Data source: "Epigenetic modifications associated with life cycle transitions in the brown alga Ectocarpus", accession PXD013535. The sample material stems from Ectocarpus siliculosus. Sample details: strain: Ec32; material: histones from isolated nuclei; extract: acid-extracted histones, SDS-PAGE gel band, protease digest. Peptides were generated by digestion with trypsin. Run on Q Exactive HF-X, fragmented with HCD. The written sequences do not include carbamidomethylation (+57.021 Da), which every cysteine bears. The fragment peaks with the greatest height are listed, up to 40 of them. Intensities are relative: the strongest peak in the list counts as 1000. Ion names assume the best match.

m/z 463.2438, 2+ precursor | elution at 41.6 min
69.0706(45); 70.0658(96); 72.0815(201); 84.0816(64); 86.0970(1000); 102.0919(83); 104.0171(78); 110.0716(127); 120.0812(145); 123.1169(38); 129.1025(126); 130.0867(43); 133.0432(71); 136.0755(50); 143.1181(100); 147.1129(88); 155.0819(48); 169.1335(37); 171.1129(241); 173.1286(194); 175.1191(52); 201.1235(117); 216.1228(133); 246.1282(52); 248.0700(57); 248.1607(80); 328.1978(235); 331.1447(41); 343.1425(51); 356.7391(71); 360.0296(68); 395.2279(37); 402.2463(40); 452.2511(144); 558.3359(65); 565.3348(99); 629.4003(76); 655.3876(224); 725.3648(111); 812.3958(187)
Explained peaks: 84.0816 [imm(K-NH3)]; 86.0970 [imm(L/I)]; 120.0812 [imm(F)]; 129.1025 [y1-H2O+]; 130.0867 [y1-NH3+]; 133.0432 [imm(C(cam))]; 143.1181 [internal-IG-CO]; 147.1129 [y1+]; 171.1129 [internal-IG]; 173.1286 [a2+]; 201.1235 [b2+]; 248.0700 [internal-SC]; 248.1607 [y2+]; 331.1447 [internal-CIG]; 343.1425 [b3-H2O+]; 395.2279 [y3+]; 452.2511 [y4+]; 565.3348 [y5+]; 725.3648 [y6+]; 812.3958 [y7+]
Top candidate: ISCIGFTK [near certain, 99%]
Molecular formula: C41H68N10O12S | Monoisotopic mass: 924.4739 Da | Error: -0.9 ppm | Matched intensity: 62% | Cleavages seen: 7 of 7 | Protein: Small ribosomal subunit protein eS1 (Esi_0144_0039, D7FKH7) | Protein positions: 136-143 | Observed mass: 924.473 Da